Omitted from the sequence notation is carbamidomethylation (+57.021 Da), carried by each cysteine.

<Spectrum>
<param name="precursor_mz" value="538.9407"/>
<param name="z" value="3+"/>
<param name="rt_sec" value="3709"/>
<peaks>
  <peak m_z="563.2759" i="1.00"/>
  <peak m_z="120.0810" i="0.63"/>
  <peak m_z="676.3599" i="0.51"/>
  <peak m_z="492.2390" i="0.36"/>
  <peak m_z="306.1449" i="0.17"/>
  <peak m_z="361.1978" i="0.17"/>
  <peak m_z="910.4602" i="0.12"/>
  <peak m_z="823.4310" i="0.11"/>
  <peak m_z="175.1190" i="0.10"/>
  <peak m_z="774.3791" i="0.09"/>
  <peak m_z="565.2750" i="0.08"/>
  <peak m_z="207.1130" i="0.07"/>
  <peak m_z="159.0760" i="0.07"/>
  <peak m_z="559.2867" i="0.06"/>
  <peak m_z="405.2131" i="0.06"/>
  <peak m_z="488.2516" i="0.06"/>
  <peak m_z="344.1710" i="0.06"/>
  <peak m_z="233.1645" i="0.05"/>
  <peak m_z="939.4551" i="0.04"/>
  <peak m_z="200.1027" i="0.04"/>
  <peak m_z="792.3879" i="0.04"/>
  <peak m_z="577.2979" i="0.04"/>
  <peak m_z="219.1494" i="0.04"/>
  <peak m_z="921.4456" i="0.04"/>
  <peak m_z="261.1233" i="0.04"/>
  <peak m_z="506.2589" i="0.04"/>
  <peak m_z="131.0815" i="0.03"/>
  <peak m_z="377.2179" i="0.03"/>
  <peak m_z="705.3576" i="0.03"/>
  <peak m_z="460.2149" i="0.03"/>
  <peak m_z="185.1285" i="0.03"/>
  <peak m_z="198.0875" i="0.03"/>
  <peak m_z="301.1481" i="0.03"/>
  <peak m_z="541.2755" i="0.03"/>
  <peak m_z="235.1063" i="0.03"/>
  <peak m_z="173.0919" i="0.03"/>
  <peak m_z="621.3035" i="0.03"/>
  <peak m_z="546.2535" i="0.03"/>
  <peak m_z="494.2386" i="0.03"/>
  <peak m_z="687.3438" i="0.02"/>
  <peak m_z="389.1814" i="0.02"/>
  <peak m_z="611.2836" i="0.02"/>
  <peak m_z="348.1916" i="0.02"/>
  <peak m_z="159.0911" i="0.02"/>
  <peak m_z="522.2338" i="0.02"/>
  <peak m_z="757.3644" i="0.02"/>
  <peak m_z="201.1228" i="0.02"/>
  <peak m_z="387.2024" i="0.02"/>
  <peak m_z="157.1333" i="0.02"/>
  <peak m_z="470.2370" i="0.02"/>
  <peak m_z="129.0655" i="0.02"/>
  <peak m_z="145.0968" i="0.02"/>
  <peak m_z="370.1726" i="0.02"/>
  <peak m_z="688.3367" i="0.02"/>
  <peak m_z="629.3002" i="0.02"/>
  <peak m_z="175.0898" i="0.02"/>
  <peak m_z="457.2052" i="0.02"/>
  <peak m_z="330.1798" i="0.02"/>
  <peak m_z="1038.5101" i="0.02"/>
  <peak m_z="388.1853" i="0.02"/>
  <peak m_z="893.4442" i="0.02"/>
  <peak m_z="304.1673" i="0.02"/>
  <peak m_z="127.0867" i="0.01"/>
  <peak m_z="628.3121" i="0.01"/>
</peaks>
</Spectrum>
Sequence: TGFVTAQSFIAMWR
Match probability: 0.99
PTMs: none
Error: -1.3 ppm
Matched intensity: 88%
Cleavages seen: 12 of 13
From protein: Serine/threonine-protein phosphatase 2A regulatory subunit B'' subunit alpha (PPP2R3A, Q06190)
Precursor neutral mass: 1613.800 Da
Peak annotations:
120.0810,F immonium
131.0815,a2+
145.0968,int TA-CO
157.1333,int IA-CO
159.0760,b2+
159.0911,W immonium
173.0919,int TA
175.1190,y1+
185.1285,int IA
200.1027,int AQ
201.1228,int VT
207.1130,int SF-CO
235.1063,int SF
301.1481,int TAQ
304.1673,int GFV
306.1449,b3+
330.1798,int FVT-H2O
344.1710,y2-NH3+
348.1916,int FVT
361.1978,y2+
377.2179,a4+
387.2024,b4-H2O+
388.1853,int TAQS
405.2131,b4+
488.2516,b5-H2O+
492.2390,y3+
506.2589,b5+
546.2535,y4-NH3+
559.2867,b6-H2O+
563.2759,y4+
577.2979,b6+
676.3599,y5+
687.3438,b7-H2O+
688.3367,b7-NH3+
705.3576,b7+
774.3791,b8-H2O+
792.3879,b8+
823.4310,y6+
910.4602,y7+
921.4456,b9-H2O+
939.4551,b9+
1038.5101,y8+

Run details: The biological source of the sample is Homo sapiens. Peptides were produced with trypsin as the protease. Fragmentation | HCD.